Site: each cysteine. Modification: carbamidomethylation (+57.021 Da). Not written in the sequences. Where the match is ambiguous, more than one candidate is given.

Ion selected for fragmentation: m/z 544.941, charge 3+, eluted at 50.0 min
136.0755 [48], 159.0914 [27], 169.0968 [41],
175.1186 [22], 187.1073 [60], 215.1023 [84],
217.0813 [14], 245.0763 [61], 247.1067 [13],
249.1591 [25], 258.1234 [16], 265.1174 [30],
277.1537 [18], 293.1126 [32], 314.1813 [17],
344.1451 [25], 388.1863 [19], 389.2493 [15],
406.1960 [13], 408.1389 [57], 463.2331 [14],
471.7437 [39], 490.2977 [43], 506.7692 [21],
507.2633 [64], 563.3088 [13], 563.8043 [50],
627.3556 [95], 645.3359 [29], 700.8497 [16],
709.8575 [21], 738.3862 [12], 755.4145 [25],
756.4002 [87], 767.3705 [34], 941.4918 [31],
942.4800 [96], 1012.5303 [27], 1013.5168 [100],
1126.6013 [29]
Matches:
1) VDEYLAWQ[Deamidated]HTTLR - 90%
Mods: deamidation on Q8
Chemical formula: C74H109N19O23
Explained intensity: 89%
Protein match: Glutathione S-transferase theta-1 (GSTT1, P30711)
Observed mass: 1631.801 Da
Order not shown by the fragments: T11-L12
Interpreted peaks: 136.0755 imm. Y; 159.0914 imm. W; 175.1186 y1; 187.1073 a2; 215.1023 b2; 217.0813 int. DE-28; 245.0763 int. DE; 249.1591 int. YL-28; 258.1234 int. AW; 265.1174 int. EY-28; 277.1537 int. YL; 293.1126 int. EY; 314.1813 y5^2; 344.1451 b3; 388.1863 int. EYL-18; 389.2493 y3; 406.1960 int. EYL; 408.1389 int. DEY; 463.2331 y7-17^2; 471.7437 y7^2; 490.2977 y4; 507.2633 y8^2; 563.8043 y9^2; 627.3556 y5; 645.3359 y10^2; 700.8497 y11-18^2; 709.8575 y11^2; 738.3862 y6-18; 756.4002 y6; 767.3705 y12^2; 942.4800 y7; 1013.5168 y8; 1126.6013 y9

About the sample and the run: The material is from Homo sapiens. Enzyme used for proteolysis: trypsin. Fragment ions were generated by HCD.